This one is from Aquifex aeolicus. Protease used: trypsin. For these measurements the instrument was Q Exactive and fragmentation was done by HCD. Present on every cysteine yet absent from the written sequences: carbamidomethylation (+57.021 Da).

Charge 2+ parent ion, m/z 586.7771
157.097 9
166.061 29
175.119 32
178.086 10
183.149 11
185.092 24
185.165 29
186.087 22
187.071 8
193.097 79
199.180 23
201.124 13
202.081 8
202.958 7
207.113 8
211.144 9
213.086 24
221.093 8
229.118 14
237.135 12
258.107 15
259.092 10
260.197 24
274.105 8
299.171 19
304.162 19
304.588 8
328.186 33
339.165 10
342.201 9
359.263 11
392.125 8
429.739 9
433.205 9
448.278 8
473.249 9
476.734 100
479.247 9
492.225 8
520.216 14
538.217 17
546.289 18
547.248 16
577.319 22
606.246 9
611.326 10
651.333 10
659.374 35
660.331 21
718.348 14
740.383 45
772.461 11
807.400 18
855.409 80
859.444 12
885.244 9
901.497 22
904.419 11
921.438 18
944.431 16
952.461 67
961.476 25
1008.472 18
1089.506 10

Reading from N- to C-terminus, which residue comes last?
It is lysine (K).

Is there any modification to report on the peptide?
No, there is none to report.

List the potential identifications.
GYPDYETSLK - secure, 99%

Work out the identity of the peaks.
{"y2+": 260.197, "y4+": 448.278, "y5+": 577.319, "y6+": 740.383, "y7+": 855.409, "y8+": 952.461, "y8++": 476.734, "b2+": 221.093, "a2+": 193.097}

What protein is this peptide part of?
Tryptophan synthase alpha chain (trpA, O67502), residues 26 to 35.